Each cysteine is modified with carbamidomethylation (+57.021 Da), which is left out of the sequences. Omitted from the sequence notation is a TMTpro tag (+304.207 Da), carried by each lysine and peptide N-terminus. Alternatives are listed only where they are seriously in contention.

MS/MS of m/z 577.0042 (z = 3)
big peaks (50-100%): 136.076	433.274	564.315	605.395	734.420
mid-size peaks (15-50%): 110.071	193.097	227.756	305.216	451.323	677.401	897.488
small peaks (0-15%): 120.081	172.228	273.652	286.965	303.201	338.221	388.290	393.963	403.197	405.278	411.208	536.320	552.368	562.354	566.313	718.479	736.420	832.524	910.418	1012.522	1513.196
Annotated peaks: 451.323 is y1+, 605.395 is y3+, 303.201 is y3++, 718.479 is y4+, 832.524 is y5+, 433.274 is b1+, 564.315 is b2+, 677.401 is b3+, 734.420 is b4+, 897.488 is b5+, 405.278 is a1+, 536.320 is a2+, 136.076 is imm. Y, 305.216 is cleaved tag
Best hit: QMIGYNLAT(-18.01)K
Probability correct: 55%

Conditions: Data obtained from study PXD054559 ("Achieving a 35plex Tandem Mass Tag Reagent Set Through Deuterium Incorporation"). The sample derives from Homo sapiens. The proteins underwent trypsin digestion. Peptides were fragmented with HCD.